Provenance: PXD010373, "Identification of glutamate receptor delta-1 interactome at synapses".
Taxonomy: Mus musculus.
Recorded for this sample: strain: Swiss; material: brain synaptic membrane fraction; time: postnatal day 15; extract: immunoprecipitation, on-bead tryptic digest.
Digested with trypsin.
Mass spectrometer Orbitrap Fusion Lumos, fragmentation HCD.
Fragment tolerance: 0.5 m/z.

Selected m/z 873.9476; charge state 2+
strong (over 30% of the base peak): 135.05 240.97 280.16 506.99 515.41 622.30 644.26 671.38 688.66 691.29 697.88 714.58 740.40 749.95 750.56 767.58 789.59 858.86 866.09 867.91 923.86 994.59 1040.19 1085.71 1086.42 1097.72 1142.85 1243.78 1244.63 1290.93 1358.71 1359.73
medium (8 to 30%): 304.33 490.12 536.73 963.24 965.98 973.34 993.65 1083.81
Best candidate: STSIDTGPTESPASLKR, fairly high
Mods: none; Formula: C72H123N21O29; Calculated monoisotopic mass: 1745.8796 Da; Bond coverage: 5 of 16; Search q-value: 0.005; Protein's organism: Mus musculus; Residues the ladder does not order: S1-I4, P8-S11, P12-R17
What each peak is: 1243.78 is y12; 671.38 is y6; 1142.85 is y11; 1085.71 is y10; 1359.73 is y13 iso1; 1358.71 is y13